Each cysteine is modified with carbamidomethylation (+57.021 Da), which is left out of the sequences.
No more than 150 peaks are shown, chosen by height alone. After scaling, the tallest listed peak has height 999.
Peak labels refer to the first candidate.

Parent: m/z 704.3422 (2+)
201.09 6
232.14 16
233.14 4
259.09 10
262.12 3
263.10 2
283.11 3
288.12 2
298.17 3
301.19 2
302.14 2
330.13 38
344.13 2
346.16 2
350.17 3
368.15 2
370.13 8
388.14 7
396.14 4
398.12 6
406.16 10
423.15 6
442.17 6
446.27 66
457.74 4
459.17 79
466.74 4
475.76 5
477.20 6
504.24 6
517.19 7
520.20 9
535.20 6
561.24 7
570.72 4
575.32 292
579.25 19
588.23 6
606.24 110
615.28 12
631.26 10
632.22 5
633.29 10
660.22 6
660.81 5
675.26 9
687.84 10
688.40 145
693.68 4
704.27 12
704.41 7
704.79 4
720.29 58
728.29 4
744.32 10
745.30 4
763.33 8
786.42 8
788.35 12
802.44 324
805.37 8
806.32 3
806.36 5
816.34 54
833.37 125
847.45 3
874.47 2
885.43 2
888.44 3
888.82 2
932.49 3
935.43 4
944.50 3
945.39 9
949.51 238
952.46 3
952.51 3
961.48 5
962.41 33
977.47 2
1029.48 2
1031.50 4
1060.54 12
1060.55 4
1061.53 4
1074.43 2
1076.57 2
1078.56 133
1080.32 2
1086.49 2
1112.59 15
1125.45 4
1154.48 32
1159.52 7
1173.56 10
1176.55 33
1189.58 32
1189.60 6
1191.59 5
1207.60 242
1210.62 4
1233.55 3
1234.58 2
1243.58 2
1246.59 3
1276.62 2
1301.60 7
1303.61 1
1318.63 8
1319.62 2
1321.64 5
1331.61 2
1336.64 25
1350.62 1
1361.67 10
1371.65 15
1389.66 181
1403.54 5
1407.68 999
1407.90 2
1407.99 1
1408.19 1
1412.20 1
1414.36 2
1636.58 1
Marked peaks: 232.14 y2 +GR; 446.27 y3 +K(+86.04); 575.32 y4 +E; 688.40 y5 +I; 802.44 y6 +N; 949.51 y7 +F; 1078.56 y8 +E; 1207.60 y9 +E; 1336.64 y10 +E; 201.09 b2 +AE; 330.13 b3 +E; 459.17 b4 +E; 606.24 b5 +F; 720.29 b6 +N; 833.37 b7 +I; 962.41 b8 +E; 1176.55 b9 +K(+86.04); 932.49 y7-NH3; 466.74 y7-NH3^2; 1060.54 y8-H2O; 1061.53 y8-NH3; 1189.58 y9-H2O; 1318.63 y10-H2O; 1319.62 y10-NH3; 588.23 b5-H2O; 816.34 b7-NH3; 945.39 b8-NH3; 1159.52 b9-NH3; 805.37 a7; 1407.68 parent; 259.09 int EE; 262.12 int FN; 406.16 int EEF; 504.24 int EFNI; 520.20 int EEFN; 535.20 int EEEF
Peptide matches: {"AEEEFNIEK(+86.04)GR": 0.90}
PTMs: hydroxyisobutyrylation on K9; Elemental formula: C60H94N16O23; Explained intensity: 83%; Cleavages seen: 9 of 10; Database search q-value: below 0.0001; Measured neutral mass: 1406.670 Da; Order taken from the database: G10-R11

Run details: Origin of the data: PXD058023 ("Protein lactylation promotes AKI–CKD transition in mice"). The sample was prepared from Mus musculus. Conditions of this sample: material: kidney. Peptides were produced with trypsin as the protease. MS/MS acquired on timsTOF Pro. Where isotope peaks gave a fragment's charge, it was converted to its singly charged m/z.